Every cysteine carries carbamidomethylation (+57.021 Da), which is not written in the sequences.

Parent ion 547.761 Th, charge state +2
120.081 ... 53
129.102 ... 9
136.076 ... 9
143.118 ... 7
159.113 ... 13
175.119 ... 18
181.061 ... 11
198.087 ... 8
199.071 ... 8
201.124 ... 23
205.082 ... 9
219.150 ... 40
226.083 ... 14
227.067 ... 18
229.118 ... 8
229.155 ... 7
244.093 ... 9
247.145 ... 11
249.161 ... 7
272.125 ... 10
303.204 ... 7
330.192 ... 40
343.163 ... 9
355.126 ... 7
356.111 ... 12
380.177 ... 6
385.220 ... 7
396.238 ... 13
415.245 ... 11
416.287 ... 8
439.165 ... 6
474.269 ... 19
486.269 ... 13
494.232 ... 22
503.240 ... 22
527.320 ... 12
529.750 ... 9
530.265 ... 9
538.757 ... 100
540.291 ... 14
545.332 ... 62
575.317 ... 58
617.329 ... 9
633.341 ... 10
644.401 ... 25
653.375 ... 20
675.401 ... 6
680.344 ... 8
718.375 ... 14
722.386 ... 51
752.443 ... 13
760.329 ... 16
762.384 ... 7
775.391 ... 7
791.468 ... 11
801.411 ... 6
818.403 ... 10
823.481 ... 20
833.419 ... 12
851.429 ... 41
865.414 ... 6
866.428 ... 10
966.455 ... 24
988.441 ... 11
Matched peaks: prec-H2O++ at 538.757, y5+ at 575.317, Imm-F at 120.081, y6+ at 722.386, y7+ at 851.429, y8+ at 966.455, internal-LD-CO at 201.124, b8++ at 503.240, b8-H2O++ at 494.232, y4+ at 474.269, b2-NH3+ at 227.067, b6-NH3+ at 760.329, b2-H2O+ at 226.083, internal-TRLD at 486.269, b3-NH3+ at 356.111, y7-H2O+ at 833.419, b8-NH3+ at 988.441, b2+ at 244.093, y2+ at 205.082, internal-LD at 229.118, internal-RLD at 385.220, b3-H2O+ at 355.126, b6-H2O++ at 380.177
Top candidate: QDEFTRLDA [confident, 99%]
Molecular formula: C46H71N13O18 | Theoretical neutral mass: 1093.5040 Da | Share of listed intensity explained: 51% | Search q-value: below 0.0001 | Measured neutral mass: 1093.507 Da

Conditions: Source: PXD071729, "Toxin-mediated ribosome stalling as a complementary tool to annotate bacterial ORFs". Taxonomy: Mycobacterium tuberculosis H37Rv. The peptides come from proteins digested with trypsin. The instrument was Orbitrap Eclipse.